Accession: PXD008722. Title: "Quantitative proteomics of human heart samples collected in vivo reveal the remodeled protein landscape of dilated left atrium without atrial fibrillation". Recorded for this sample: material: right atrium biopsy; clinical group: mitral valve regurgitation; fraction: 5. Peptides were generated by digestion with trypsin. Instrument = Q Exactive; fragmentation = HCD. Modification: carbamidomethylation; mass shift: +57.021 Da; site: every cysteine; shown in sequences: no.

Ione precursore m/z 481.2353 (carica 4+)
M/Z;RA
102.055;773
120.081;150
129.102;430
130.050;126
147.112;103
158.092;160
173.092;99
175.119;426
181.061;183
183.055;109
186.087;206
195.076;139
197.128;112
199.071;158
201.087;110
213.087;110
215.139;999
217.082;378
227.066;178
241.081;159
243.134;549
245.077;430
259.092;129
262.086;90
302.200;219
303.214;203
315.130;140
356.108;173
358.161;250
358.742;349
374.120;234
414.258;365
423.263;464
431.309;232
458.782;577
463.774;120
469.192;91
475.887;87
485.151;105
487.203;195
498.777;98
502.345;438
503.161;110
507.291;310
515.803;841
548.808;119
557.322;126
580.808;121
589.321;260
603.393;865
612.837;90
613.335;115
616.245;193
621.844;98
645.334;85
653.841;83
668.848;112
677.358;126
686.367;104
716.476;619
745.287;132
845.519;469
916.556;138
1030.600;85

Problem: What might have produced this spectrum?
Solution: LEDEEEM(+15.99)NAELTAKKR
Reliability: very strong, 99%

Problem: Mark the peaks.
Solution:
102.055	imm. E
158.092	y1-NH3
173.092	int(TA)
175.119	y1
186.087	int(NA)
201.087	int(AE)
215.139	a2
217.082	int(ED-CO)
227.066	int(ED-H2O)
241.081	int(EE-H2O)
243.134	b2
245.077	int(ED)
259.092	int(EE)
262.086	int(M(+15.99)N)
302.200	y5^2
303.214	y2
315.130	int(NAE)
356.108	int(EDE-H2O)
358.161	b3
358.742	y6^2
374.120	int(EDE)
414.258	y7-H2O^2
423.263	y7^2
431.309	y3
458.782	y8^2
469.192	b4-H2O
487.203	b4
502.345	y4
503.161	int(EDEE)
507.291	y9-NH3^2
515.803	y9^2
557.322	y10-CH4SO^2
580.808	y10-NH3^2
589.321	y10^2
603.393	y5
616.245	b5
621.844	y11-CH4SO^2
645.334	y11-NH3^2
653.841	y11^2
716.476	y6
745.287	b6
845.519	y7
916.556	y8
1030.600	y9

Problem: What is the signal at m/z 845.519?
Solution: The signal at m/z 845.519 corresponds to y7, namely the last 7 residues (ELTAKKR), charge 1+.

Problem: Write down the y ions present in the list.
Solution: y1, y2, y3, y4, y5, y6, y7, y8, y9, y10 and y11.